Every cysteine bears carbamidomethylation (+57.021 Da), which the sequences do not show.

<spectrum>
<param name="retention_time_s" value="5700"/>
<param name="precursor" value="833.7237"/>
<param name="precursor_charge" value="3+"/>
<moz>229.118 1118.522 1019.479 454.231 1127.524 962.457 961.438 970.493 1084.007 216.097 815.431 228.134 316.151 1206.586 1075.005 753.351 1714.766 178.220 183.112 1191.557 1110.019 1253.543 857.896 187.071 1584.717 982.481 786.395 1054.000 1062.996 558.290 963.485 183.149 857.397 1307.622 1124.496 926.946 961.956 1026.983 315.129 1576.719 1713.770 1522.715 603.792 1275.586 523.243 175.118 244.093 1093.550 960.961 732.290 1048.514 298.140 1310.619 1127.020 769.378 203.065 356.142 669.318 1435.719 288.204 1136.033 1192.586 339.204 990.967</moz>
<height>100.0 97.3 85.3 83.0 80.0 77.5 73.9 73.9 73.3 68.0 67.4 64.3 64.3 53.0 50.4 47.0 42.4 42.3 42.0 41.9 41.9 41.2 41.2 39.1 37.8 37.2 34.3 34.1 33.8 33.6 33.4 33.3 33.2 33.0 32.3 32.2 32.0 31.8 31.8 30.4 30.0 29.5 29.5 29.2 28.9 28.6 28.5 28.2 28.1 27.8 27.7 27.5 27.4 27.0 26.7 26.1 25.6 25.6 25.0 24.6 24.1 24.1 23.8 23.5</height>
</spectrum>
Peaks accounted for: y8 at 786.40, b2 at 187.07, b3 at 244.09, b4 at 315.13, b8 at 732.29, b10 at 961.44, b15 at 1576.72, b16 at 1713.77, b16++ at 857.40, b18++ at 962.46, b19++ at 990.97, b21++ at 1084.01, b22++ at 1127.52, b23++ at 1191.56, y2-H2O at 228.13, y2-NH3 at 229.12, y3-NH3 at 316.15, y8-NH3 at 769.38, b21-H2O++ at 1075.01, b22-H2O++ at 1118.52, a3 at 216.10, int. PLGA at 339.20, int. PLGAD at 454.23, b16++ iso1 at 857.90, b16 iso1 at 1714.77
Best match: Q[Deamidated]GGASQSDKTPEELFHPLGADSQV (good)
Modifications: deamidation on Q1 | Chemical formula: C106H163N29O41 | Calculated mass: 2498.1561 Da | Precursor error: -2.7 ppm | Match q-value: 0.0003 | Neutral mass: 2498.149 Da | Residues whose order the peaks leave open: Q1-G2, S5-D8, K9-T10, P11-F15, P17-L18, A20-D21

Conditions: The sample comes from Homo sapiens. Experimental condition: material: retinal pigment epithelium, organelle-enriched fraction; clinical group: early AMD (Minnesota Grading System stage 2). Proteolysis was carried out with trypsin. Acquired on Orbitrap Fusion Lumos.